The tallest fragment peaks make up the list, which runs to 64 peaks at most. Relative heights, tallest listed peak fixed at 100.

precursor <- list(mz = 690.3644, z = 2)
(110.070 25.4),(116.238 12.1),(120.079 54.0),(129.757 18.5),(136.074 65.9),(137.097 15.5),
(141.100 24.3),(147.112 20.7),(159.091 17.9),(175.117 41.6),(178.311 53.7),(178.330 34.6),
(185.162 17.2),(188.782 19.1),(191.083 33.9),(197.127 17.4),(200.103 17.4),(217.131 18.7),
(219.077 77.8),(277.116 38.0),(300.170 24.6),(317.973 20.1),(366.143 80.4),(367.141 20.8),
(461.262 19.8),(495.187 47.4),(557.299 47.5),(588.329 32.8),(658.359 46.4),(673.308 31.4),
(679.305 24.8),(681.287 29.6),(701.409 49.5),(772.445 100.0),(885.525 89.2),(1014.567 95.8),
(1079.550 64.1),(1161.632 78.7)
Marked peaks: 147.112 [y1]; 588.329 [y6]; 701.409 [y7]; 772.445 [y8]; 885.525 [y9]; 1014.567 [y10]; 1161.632 [y11]; 219.077 [b2]; 366.143 [b3]; 495.187 [b4]; 679.305 [b6]; 191.083 [a2]; 658.359 [parent-CH4SO++]; 277.116 [internal-FE]; 120.079 [immonium F]
Possible peptides: {"M[+15.9949]AFEIALAAAEVK": "confident"}
Modified residues: oxidation on M1; Error: -1.7 ppm; Cleavages seen: 7 of 12; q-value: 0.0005; Observed mass: 1378.714 Da

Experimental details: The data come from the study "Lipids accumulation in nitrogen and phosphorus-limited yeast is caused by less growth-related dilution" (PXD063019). Species listed for the study: Yarrowia lipolytica and Rhodotorula toruloides. Experimental condition: strain: IFO0880; material: cells; method: label-free data-dependent acquisition, Orbitrap Fusion Lumos. Proteins were proteolysed with trypsin. Fragmentation type: HCD.